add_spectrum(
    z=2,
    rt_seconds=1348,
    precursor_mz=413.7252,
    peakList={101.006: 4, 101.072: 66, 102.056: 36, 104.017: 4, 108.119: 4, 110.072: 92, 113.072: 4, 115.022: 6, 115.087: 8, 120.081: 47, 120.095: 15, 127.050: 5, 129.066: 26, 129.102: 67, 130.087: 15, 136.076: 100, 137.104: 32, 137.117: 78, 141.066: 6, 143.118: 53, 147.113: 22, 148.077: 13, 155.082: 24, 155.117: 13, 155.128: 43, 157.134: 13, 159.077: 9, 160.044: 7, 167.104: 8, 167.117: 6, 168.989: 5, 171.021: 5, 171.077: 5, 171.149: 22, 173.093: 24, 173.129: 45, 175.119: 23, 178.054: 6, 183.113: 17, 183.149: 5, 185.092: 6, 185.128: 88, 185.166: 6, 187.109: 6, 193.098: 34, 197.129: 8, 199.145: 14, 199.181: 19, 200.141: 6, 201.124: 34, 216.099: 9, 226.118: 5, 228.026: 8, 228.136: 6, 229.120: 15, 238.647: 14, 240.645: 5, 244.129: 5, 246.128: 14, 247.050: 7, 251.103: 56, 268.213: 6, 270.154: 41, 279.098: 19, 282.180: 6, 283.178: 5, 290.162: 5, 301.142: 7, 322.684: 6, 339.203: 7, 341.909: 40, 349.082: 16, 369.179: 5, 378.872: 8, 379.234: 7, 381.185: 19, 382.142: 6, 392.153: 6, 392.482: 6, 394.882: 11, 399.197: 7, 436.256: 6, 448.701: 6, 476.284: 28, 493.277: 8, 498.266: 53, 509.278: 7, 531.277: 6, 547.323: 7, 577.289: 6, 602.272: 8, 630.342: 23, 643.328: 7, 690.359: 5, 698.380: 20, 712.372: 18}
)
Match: GASIVEDK[Label:13C(6)15N(2)] (secure)
Formula: C28[13C]6H59N7[15N]2O14; Precursor error: +4.2 ppm; Explained intensity: 22%; Backbone bonds with an ion: 6 of 7; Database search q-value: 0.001
Peak assignments: 101.072 a2; 102.056 immonium E; 129.066 b2; 137.117 y1-H2O; 155.128 y1; 216.099 b3; 270.154 y2; 381.185 y3-H2O; 399.197 y3; 498.266 y4; 698.380 y6

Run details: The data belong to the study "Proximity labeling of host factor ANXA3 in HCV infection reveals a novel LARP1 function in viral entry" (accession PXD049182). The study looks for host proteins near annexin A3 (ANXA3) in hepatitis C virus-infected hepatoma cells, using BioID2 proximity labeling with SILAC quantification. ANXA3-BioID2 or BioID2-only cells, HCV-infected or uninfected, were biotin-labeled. enzyme=trypsin. Fragmentation: HCD; instrument: Q Exactive.